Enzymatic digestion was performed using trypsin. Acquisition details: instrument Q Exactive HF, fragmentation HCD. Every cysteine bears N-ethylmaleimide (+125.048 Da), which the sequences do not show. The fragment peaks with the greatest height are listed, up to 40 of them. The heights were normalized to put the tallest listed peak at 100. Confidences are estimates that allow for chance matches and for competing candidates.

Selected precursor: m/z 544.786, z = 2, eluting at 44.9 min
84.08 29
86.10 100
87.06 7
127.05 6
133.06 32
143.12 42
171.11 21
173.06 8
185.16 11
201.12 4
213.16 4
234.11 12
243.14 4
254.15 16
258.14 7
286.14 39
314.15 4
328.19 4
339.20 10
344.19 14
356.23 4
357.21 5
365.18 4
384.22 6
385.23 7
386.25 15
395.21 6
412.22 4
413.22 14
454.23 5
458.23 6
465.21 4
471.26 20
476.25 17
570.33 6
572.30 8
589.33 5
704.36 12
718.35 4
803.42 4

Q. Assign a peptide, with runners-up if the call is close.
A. GDLVDIK(+114.04)TN [almost certain, 99%]

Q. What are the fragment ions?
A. 133.06 y1 +N | 234.11 y2 +T | 476.25 y3 +K(+114.04) | 589.33 y4 +I | 704.36 y5 +D | 803.42 y6 +V | 173.06 b2 +GD | 286.14 b3 +L | 458.23 y3-H2O | 572.30 y4-NH3 | 258.14 a3 | 185.16 int(LV-CO) | 213.16 int(LV) | 328.19 int(DLV) | 344.19 int(K(+114.04)T) | 356.23 int(IK(+114.04)) | 471.26 int(DIK(+114.04)) | 570.33 int(VDIK(+114.04)) | 86.10 L/I immonium | 87.06 N immonium